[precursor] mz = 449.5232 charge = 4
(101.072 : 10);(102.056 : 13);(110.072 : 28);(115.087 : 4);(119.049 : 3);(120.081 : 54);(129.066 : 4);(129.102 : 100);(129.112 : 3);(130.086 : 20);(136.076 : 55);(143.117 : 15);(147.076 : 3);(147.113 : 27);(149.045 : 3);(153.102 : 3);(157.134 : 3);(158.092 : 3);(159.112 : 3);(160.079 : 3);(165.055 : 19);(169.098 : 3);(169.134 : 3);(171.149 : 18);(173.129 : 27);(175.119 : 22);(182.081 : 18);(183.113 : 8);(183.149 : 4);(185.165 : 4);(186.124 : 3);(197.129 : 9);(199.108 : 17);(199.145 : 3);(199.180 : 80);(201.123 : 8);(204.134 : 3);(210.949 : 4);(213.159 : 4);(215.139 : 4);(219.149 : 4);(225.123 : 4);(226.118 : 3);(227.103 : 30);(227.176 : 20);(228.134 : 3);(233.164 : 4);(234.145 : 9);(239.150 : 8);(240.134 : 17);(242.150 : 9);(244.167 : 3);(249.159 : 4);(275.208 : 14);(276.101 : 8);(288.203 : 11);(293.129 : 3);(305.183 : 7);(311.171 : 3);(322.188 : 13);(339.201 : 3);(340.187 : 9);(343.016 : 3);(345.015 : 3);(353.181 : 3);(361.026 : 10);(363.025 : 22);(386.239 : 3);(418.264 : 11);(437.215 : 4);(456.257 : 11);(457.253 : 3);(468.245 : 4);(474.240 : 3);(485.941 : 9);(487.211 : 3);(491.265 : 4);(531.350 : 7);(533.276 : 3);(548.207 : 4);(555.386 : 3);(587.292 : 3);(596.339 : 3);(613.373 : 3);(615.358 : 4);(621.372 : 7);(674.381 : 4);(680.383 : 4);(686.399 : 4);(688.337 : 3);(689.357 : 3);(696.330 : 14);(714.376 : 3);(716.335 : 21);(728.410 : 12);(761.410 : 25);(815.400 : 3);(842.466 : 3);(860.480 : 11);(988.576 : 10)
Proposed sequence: IIIPEIQKVSGNVEKK, probability 0.99
Modifications: none
Formula: C81H143N21O24
Share of listed intensity explained: 36%
Taxon: Homo sapiens
Observed mass: 1794.064 Da
Order taken from the database: P4-E5, I6-Q7, G11-E14
Identified fragments:
- y1 +K, 147.113
- y2 +K, 275.208
- y6, 674.381
- y7 +S, 761.410
- y8 +V, 860.480
- y9 +K, 988.576
- y11++ +IQ, 615.358
- y13++ +PE, 728.410
- y13+++, 485.941
- b2 +II, 227.176
- y1-H2O, 129.102
- y1-NH3, 130.086
- y3-H2O, 386.239
- y8-H2O, 842.466
- a2, 199.180
- IPE internal, 340.187
- PEIQ internal, 468.245
- PEIQK internal, 596.339
- Q immonium, 101.072
- E immonium, 102.056

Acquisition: The biological material was derived from Homo sapiens. The sample: material: primary fibroblasts; treatment: interleukin 1-beta; extract: cytoplasmic fraction; method: Q Exactive, data-dependent, label-free. Cleaved with trypsin. Fragmentation was carried out by HCD.